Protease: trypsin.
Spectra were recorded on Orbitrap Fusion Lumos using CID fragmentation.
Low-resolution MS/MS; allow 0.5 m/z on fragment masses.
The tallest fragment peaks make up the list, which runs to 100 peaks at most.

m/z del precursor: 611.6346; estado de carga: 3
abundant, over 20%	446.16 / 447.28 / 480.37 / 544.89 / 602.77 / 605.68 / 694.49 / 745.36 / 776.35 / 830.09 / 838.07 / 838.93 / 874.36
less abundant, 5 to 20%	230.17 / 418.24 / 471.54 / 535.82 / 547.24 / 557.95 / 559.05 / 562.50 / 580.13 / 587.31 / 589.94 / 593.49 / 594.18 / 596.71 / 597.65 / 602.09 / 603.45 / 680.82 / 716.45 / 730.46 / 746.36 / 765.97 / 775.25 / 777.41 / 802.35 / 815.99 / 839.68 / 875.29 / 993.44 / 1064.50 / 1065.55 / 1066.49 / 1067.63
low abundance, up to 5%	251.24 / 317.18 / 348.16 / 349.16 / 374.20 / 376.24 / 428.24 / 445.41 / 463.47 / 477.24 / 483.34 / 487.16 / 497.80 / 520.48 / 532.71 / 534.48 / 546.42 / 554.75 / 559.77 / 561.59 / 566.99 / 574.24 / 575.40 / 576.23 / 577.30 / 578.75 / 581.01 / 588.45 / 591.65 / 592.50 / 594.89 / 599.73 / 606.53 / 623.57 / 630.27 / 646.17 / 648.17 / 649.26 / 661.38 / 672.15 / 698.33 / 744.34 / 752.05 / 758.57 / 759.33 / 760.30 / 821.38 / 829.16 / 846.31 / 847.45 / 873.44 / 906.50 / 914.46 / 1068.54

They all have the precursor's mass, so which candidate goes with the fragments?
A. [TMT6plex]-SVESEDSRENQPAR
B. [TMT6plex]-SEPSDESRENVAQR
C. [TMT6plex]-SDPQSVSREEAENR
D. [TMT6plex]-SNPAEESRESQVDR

Pick B, [TMT6plex]-SEPSDESRENVAQR. b and y ions matched: 6 for A, 20 for B, 8 for C and 5 for D.

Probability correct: 99%
Fragment ions:
  374.20 y3
  587.31 y5
  716.45 y6
  480.37 y8^2+
  544.89 y9^2+
  602.77 y10^2+
  694.49 y12^2+
  317.18 b1
  446.16 b2
  630.27 b4
  745.36 b5
  874.36 b6
  680.82 b10^2+
  730.46 b11^2+
  765.97 b12^2+
  830.09 b13^2+
  535.82 y9-18^2+
  593.49 y10-18^2+
  418.24 a2
  605.68 parent-18^3+
  588.45 y5 iso1
  746.36 b5 iso1
  875.29 b6 iso1